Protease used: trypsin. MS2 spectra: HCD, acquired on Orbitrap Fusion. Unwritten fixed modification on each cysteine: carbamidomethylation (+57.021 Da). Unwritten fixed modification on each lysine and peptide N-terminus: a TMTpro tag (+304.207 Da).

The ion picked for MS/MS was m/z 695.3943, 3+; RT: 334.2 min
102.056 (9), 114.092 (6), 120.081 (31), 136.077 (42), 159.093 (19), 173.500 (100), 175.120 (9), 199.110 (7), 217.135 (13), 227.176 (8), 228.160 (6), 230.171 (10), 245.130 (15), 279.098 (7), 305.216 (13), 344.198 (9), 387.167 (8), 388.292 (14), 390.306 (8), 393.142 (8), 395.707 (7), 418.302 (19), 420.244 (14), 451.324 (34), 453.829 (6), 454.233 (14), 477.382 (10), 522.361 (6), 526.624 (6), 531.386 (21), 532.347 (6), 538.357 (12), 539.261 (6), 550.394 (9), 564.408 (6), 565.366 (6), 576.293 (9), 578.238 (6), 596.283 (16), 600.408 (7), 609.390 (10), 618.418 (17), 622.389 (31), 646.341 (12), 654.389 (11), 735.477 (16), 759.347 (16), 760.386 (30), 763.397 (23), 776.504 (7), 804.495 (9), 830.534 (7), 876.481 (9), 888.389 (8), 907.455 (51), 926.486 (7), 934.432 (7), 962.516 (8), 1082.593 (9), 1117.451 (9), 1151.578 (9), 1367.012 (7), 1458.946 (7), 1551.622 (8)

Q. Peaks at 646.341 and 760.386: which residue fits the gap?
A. Gap of 114.045 observed, consistent with residue mass 114.043 for asparagine (N).

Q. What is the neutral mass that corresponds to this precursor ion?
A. Computed: 2083.161 Da. Method: (m/z − 1.00728) × 3.

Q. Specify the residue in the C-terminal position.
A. K (lysine).

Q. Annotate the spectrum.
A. 907.46 = b5+, 451.32 = y1+, 622.39 = y3+, 120.08 = imm. F, 760.39 = b4+, 735.48 = y4+, 420.24 = b1+, 305.22 = tag ion, 646.34 = b3+, 654.39 = y9-NH3++, 102.06 = imm. E, 344.20 = internal PFV, 1151.58 = b7+, 565.37 = y2+

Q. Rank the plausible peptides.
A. DPENFPFVVLGNK
Confidence in the match: 99%